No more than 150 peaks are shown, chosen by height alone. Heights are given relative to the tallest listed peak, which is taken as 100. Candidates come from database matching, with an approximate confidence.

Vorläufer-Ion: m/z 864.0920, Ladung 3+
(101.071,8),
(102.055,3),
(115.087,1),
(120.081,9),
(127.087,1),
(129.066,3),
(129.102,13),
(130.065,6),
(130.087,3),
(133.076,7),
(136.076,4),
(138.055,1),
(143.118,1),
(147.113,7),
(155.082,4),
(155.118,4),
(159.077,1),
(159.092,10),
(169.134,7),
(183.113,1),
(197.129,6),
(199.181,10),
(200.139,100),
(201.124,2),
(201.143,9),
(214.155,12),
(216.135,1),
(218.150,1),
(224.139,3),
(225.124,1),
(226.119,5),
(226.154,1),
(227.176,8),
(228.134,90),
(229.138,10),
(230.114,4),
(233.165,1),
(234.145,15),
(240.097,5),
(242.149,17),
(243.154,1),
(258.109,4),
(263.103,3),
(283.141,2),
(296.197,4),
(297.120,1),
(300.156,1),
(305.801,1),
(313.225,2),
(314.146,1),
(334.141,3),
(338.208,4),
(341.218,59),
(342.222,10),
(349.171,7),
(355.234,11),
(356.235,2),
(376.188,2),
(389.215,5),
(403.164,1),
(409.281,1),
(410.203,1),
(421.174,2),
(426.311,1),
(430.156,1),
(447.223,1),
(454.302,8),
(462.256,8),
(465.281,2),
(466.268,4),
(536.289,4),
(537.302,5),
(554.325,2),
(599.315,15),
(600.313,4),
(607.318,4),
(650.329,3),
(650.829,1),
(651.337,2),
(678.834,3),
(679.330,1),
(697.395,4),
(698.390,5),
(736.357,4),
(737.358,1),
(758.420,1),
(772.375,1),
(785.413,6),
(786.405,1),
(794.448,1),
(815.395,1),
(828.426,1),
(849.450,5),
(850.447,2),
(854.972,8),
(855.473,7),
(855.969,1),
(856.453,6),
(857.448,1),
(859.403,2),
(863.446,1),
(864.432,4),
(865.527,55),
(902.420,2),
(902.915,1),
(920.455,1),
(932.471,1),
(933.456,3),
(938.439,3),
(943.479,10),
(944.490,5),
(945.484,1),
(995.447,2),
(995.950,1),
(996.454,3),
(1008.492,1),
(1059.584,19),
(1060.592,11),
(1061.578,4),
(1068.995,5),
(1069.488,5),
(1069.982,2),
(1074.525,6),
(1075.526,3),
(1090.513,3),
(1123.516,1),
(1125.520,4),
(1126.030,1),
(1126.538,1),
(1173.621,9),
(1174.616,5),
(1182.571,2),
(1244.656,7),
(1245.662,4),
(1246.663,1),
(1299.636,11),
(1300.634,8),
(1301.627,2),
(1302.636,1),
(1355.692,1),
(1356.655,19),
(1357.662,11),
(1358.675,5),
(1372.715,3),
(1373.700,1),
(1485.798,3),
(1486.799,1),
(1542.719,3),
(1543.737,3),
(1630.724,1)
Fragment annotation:
* 200.139 = a2
* 228.134 = b2
* 341.218 = b3
* 1356.655 = y13
* 234.145 = y2
* 599.315 = y5
* 129.102 = y1-H2O
* 1299.636 = y12
* 1357.662 = y13 isotope
* 199.181 = LL-CO internal
* 159.092 = imm. W
* 229.138 = b2 isotope
* 342.222 = b3 isotope
* 943.479 = y9
* 120.081 = imm. F
* 201.143 = a2 isotope
* 227.176 = LL internal
* 1300.634 = y12 isotope
* 101.071 = imm. Q
* 454.302 = b4
* 462.256 = y4
* 349.171 = y3
* 147.113 = y1
* 856.453 = y8
* 785.413 = y7
* 1074.525 = y10
* 1358.675 = y13 2nd isotope
* 226.119 = PQ internal
* 944.490 = y9 isotope
* 1069.488 = y20++ isotope
* 698.390 = y6
* 1068.995 = y20++
* 155.082 = GP internal
* 600.313 = y5 isotope
* 1125.520 = y21++
* 1075.526 = y10 isotope
* 130.087 = y1-NH3
* 678.834 = y13++
* 263.103 = FD internal
* 334.141 = FDA internal
* 996.454 = y19++ 2nd isotope
* 376.188 = IFD internal
* 283.141 = GPQ internal
* 1301.627 = y12 2nd isotope
* 902.420 = y17++
* 1069.982 = y20++ 2nd isotope
* 421.174 = FDAS internal
* 313.225 = a3
* 995.447 = y19++
* 902.915 = y17++ isotope
* 1126.030 = y21++ isotope
* 127.087 = GP-CO internal
* 995.950 = y19++ isotope
* 679.330 = y13++ isotope
* 1126.538 = y21++ 2nd isotope
* 216.135 = y2-H2O
* 159.077 = AS internal
* 447.223 = IFDA internal
* 1302.636 = y12 3rd isotope
* 815.395 = y15++
Matches: {"(cam)-GLLIFDASSSWGPQMSASVHLDSK": 0.75, "anything else": 0.25}
Neutral mass: 2589.254 Da

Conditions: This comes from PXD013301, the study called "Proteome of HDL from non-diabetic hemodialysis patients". Sample species: Homo sapiens. Conditions of this sample: material: HDL from plasma; clinical group: hemodialysis, non-diabetic. Digestion: trypsin. Spectra from Q Exactive.